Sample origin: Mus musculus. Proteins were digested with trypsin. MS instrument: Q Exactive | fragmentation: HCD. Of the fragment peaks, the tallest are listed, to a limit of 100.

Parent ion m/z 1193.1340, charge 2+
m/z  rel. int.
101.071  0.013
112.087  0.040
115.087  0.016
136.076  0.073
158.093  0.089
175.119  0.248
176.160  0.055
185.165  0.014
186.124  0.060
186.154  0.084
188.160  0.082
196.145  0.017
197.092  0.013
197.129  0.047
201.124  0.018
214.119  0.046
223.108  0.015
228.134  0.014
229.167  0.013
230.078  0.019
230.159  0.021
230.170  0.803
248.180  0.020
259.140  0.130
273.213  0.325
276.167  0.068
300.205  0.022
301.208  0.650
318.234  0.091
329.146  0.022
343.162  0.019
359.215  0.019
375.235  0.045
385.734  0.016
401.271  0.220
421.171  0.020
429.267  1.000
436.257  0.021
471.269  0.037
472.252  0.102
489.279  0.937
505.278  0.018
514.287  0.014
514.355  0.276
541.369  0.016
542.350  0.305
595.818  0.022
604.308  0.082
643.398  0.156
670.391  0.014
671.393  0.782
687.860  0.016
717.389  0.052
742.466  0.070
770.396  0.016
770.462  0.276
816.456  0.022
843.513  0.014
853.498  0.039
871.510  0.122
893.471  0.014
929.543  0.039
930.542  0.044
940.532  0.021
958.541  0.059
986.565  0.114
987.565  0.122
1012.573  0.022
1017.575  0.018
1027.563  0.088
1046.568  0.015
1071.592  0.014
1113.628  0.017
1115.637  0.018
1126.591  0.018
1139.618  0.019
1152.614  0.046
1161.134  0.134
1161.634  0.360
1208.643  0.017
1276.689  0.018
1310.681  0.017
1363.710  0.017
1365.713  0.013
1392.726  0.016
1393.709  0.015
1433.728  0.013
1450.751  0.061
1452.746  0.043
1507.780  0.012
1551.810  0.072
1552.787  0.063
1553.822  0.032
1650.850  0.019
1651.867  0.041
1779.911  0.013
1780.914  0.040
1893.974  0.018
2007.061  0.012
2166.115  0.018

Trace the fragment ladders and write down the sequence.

The neutral mass calculated from the precursor m/z 1193.1340 and charge 2+ is 2384.253 Da.

With water plus a proton (19.018) as the starting point, the y ladder from the C-terminus reads:
y1 175.119: +156.101 = R
y2 276.167: +101.048 = T
y3 375.235: +99.068 = V
y4 489.279: +114.044 = N
y5 604.308: +115.029 = D
y6 717.389: +113.081 = L/I
y7 816.456: +99.067 = V
y8 929.543: +113.087 = L/I
Subtracting the last y ion from MH+: 1455.72 = an open gap

b series, N-terminal end first, starting from the mass of a proton (1.007):
b1 301.208: +300.201 = A with the terminal +229.16
b2 429.267: +128.059 = Q
b3 542.350: +113.083 = L/I
b4 671.393: +129.043 = E
b5 770.462: +99.069 = V
b6 871.510: +101.048 = T
b7 958.541: +87.031 = S
b9 1208.643: +250.102 = a gap consistent with S + Y

Joining the ladders at b 1208.643 and y 929.543: 248.08 = a gap consistent with M(+15.99) + T

These singly charged ions give only part of the sequence: (tmt)-AQLEVTS(250.102 Da)(248.08 Da)LVLDNVTR. I and L are not distinguished.

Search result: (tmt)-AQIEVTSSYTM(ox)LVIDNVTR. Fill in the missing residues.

Gap 250.102 -> SY (250.095)
Gap 248.08 -> TM(ox) (248.083)
The peptide's calculated mass is 2384.246 Da.

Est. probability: 99%
Interpreted peaks: immonium Q = 101.071, immonium R-17 = 112.087, immonium Y = 136.076, y1-17 = 158.093, y1 = 175.119, int(NV-28) = 186.124, int(VT) = 201.124, int(NV) = 214.119, int(DN) = 230.078, tag ion = 230.170, y2-17 = 259.140, a1 = 273.213, y2 = 276.167, b1 = 301.208, int(DNV) = 329.146, int(IDN) = 343.162, y3 = 375.235, a2 = 401.271, b2 = 429.267, y4-18 = 471.269, y4-17 = 472.252, y4 = 489.279, a3 = 514.355, b3 = 542.350, y5 = 604.308, a4 = 643.398, b4 = 671.393, y6 = 717.389, a5 = 742.466, b5 = 770.462, y7 = 816.456, a6 = 843.513, b6-18 = 853.498, b6 = 871.510, y8 = 929.543, a7 = 930.542, b7-18 = 940.532, b7 = 958.541, y9-64 = 1012.573, b8-18 = 1027.563, y10-64 = 1113.628, precursor-64(2+) = 1161.134, precursor-64(2+) M+1 = 1161.634, b9 = 1208.643, y11-64 = 1276.689, b11-64 = 1392.726, y13-64 = 1450.751, y14-64 = 1551.810, b12-17 = 1552.787, b13-18 = 1650.850, y16-64 = 1779.911